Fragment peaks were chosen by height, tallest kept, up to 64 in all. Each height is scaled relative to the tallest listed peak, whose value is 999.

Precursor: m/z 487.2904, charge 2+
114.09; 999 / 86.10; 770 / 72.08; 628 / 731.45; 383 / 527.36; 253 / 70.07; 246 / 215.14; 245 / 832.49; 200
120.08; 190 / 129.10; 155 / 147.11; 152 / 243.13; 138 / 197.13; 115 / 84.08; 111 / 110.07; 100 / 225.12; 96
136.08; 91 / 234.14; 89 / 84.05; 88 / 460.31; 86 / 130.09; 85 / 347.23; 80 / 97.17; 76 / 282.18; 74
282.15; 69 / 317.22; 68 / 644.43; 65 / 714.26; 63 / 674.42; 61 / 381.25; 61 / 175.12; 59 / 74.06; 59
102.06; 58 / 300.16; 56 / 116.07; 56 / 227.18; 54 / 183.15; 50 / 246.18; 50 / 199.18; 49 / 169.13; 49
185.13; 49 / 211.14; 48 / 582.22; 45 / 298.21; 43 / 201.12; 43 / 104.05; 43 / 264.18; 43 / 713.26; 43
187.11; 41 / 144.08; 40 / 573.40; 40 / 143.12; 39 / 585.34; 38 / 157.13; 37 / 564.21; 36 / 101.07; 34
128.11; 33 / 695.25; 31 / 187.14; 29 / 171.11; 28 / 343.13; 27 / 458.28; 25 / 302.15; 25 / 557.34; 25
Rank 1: (ac)-VTGFPLAVK (likely, 80%)
Measured neutral mass: 972.566 Da
Peak identities: {"Imm-P": 70.07, "Imm-V": 72.08, "Imm-T": 74.06, "Imm-K-NH3": 84.08, "Imm-L/I": 86.10, "a1": 114.09, "Imm-F": 120.08, "y1-H2O": 129.10, "y1-NH3": 130.09, "int. AV-CO": 143.12, "y1": 147.11, "int. LA-CO": 157.13, "int. AV": 171.11, "int. PL-CO": 183.15, "int. LA": 185.13, "int. PL": 211.14, "a2": 215.14, "b2-H2O": 225.12, "b2": 243.13, "y2": 246.18, "y5++": 264.18, "b3-H2O": 282.15, "int. PLA": 282.18, "b3": 300.16, "int. GFP": 302.15, "y3": 317.22, "int. PLAV": 381.25, "y5": 527.36, "y6": 674.42, "y7": 731.45, "y8": 832.49}

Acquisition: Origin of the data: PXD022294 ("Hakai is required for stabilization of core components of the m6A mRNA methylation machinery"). Organism: Drosophila melanogaster. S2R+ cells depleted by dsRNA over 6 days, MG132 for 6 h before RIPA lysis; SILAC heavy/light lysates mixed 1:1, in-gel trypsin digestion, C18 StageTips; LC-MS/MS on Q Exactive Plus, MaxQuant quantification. The sample: strain: S2R+; material: cells; genotype: control knockdown (lacZ dsRNA). For digestion, trypsin was used. MS instrument: Q Exactive Plus | fragmentation: HCD.